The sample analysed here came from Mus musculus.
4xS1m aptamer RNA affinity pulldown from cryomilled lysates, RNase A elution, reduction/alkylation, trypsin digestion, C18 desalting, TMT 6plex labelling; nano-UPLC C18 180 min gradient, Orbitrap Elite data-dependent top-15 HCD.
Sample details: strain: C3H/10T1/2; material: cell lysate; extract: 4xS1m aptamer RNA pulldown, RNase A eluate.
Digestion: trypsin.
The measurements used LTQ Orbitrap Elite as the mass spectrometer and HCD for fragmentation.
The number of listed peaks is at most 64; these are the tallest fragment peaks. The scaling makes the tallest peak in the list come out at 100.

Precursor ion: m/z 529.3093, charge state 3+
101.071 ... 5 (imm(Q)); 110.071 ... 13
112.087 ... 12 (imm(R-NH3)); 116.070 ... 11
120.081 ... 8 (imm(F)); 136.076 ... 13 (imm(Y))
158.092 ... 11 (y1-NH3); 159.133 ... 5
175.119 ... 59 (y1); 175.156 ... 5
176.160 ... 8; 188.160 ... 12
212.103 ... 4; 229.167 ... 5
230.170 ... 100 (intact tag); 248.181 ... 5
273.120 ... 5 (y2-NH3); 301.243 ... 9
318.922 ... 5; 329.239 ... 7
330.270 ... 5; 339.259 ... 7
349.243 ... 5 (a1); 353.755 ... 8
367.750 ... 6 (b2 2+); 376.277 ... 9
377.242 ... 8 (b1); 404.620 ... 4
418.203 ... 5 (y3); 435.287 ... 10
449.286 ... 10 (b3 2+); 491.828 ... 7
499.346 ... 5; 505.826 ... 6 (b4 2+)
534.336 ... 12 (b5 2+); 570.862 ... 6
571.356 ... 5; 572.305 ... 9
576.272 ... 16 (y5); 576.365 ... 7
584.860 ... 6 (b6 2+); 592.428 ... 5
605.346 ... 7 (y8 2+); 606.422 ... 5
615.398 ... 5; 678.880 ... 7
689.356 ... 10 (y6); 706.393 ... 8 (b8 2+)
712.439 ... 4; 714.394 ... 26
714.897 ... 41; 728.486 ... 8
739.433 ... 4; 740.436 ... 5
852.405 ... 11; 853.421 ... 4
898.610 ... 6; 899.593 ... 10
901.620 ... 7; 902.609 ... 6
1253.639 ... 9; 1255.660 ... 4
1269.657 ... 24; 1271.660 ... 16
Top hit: [TMT6plex]-FK[TMT6plex]YLGTQDR
Posterior probability: 99%
PTMs: a TMT 6/10/11-plex tag on the N-terminus and a TMT 6/10/11-plex tag on K2
Theoretical neutral mass: 1584.9030 Da
Error: +2.0 ppm
Cleavages seen: 7 of 8
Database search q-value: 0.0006
Species: Mus musculus
Measured neutral mass: 1584.906 Da